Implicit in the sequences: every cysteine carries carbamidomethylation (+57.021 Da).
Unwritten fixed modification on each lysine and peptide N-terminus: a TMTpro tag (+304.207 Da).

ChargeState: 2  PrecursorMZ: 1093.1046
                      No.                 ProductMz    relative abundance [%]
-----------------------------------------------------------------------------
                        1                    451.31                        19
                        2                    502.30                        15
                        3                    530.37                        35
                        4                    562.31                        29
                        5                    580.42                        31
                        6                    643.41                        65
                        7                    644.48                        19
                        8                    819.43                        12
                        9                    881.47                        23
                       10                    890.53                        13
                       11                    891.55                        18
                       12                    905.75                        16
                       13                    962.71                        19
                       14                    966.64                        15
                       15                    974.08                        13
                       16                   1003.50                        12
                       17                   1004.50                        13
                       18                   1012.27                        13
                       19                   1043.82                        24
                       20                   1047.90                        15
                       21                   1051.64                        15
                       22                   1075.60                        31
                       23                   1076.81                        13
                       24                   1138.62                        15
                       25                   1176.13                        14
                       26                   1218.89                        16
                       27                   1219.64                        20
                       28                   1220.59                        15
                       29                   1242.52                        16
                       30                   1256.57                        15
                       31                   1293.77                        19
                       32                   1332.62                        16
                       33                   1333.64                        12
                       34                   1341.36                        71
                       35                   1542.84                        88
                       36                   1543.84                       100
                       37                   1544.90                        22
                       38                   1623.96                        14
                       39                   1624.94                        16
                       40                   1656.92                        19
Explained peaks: 562.31 y4 | 819.43 y7 +AAD | 890.53 y8 +A | 1003.50 y9 +L | 1219.64 y11 +SE | 1332.62 y12 +L | 1542.84 y14 +PL | 530.37 b3 +PGA | 643.41 b4 +L | 966.64 b7 +PLL | 1623.96 b14 | 502.30 a3 or y9++ | 644.48 b4 isotope | 1220.59 y11 isotope | 1333.64 y12 isotope | 1543.84 y14 isotope | 1624.94 b14 isotope
Likeliest peptide: PGALPLLSELAAADNCLR
Estimated confidence: 90%
Chemical formula: C89[13C]7H162N24[15N]2O29S
Calculated monoisotopic mass: 2184.1897 Da
Error: +2.2 ppm
Matched intensity: 51%
Bonds covered: 8 of 17
Organism: Homo sapiens
Observed mass: 2184.195 Da

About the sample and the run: Species: Homo sapiens. Sample conditions: material: retina (macular punch inferior to fovea); mixed in multiplex: post-mortem interval 12 h and 18 h, 7 donors; fraction: high pH fraction 29% acetonitrile. Cleavage enzyme: trypsin. Instrument: Orbitrap Eclipse (fragmentation by CID). MS2 resolution: low (0.5 m/z tolerance).